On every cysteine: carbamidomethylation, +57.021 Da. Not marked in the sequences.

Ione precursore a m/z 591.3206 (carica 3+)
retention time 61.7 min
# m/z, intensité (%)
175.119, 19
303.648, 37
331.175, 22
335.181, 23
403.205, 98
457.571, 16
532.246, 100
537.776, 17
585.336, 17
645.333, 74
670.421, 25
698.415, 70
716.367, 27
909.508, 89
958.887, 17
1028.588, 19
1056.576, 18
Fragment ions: y1 = 175.119, y5 = 403.205, y6 = 532.246, y12 2+ = 537.776, b5 = 585.336, y7 = 645.333, a6 = 670.421, b6 = 698.415, y8 = 716.367, b9 = 909.508, a10 = 1028.588, b10 = 1056.576
Likeliest peptide: RLEVSLPGGFALEGGGGR
P(correct): 0.90
Mods: none; Chemical formula: C77H126N24O24; Share of listed intensity explained: 83%; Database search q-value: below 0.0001; Neutral mass: 1770.940 Da; Order not shown by the fragments: R1-S5, P7-G9

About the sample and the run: The sample is from Amycolatopsis mediterranei S699. The sample: material: cells. The proteins had been digested by trypsin. The mass spectrometer was Q Exactive.